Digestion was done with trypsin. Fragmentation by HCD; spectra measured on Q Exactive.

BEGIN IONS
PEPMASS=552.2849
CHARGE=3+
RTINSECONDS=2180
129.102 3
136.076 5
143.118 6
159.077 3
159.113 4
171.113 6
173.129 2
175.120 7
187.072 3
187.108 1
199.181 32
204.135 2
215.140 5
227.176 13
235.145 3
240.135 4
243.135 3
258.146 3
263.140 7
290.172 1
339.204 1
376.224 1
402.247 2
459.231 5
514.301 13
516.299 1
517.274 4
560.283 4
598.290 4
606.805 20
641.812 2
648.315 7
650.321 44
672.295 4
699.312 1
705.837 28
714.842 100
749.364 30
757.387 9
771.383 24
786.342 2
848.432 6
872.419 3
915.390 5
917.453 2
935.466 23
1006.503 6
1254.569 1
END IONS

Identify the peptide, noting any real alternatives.
LLESPSRDGGEPIER [99%]

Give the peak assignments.
714.842 y13++, 650.321 y12++, 199.181 a2, 705.837 y13-H2O++, 771.383 y14++, 606.805 y11++, 227.176 b2, 514.301 y4, 757.387 y7, 175.120 y1, 215.140 internal LE-CO, 598.290 y11-NH3++, 872.419 y8, 159.077 internal GE-CO, 187.072 internal GE, 243.135 internal LE, 641.812 y12-NH3++

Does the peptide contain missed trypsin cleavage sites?
The enzyme failed to cut after R7, giving a count of 1.

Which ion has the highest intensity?
m/z 714.842, ion y13++, the last 13 residues (ESPSRDGGEPIER), charge 2+.

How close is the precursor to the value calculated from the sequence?
Error +0.4 ppm vs. calculated m/z 552.2847.